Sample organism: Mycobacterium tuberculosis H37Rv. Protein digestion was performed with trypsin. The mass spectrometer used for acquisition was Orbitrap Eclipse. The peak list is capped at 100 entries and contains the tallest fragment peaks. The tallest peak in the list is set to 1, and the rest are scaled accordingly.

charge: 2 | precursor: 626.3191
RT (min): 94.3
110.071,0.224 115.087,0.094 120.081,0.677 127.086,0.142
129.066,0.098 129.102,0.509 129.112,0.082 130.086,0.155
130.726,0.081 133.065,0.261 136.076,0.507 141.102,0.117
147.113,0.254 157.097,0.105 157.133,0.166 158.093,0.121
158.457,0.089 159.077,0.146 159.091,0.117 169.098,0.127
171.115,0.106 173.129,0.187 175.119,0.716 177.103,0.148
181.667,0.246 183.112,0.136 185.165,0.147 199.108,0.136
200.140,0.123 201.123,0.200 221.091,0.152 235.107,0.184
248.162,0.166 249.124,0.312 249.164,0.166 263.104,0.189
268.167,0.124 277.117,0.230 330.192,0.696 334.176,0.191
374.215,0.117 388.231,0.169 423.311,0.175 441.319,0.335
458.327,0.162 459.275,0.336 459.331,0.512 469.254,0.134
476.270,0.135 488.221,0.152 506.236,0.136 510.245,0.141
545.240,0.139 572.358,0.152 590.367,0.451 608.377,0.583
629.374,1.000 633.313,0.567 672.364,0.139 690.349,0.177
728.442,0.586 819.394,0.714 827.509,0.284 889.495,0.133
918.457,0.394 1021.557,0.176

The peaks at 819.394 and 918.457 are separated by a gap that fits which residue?
Gap: 99.063 | Match: valine (V) | Residue mass: 99.068

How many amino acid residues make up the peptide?
Its length is 12 residues.

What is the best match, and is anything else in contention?
YGIVWGAMGAAR
Probability correct: 99%

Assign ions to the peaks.
175.119 = y1; 374.215 = y4; 633.313 = y7; 819.394 = y8; 918.457 = y9; 221.091 = b2; 334.176 = b3; 158.093 = y1-NH3; 136.076 = immonium Y; 159.091 = immonium W
Probably mixed in: FEAGTPMTSQVVGLAAAAR [z=3] - 277.117 = b2; 388.231 = y4; 629.374 = y7; 728.442 = y8; 827.509 = y9